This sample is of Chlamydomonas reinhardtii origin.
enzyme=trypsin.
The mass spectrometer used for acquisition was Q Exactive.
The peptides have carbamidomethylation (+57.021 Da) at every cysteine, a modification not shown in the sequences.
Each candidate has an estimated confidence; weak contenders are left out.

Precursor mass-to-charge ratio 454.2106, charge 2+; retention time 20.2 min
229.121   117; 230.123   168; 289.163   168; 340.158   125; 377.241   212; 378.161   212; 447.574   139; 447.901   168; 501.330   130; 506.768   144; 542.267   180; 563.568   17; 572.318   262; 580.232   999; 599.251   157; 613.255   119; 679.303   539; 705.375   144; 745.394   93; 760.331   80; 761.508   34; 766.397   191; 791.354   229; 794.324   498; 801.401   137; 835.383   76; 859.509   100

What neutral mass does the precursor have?
Computed: 906.407 Da. Method: (m/z − 1.00728) × 2.

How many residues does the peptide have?
Peptide length = 8 residues.

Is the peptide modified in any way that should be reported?
None.

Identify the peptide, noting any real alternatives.
* LDVCMGGR - 98%

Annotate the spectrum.
289.16: y3 +GGR
580.23: y5 +CM
679.30: y6 +V
340.16: y6^2
794.32: y7 +D
229.12: b2 +LD

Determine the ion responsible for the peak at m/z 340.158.
The ion observed at m/z 340.158 is y6^2. It represents the last 6 residues (VCMGGR), charge 2+.

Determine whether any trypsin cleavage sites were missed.
Zero.

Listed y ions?
y3, y5, y6 and y7.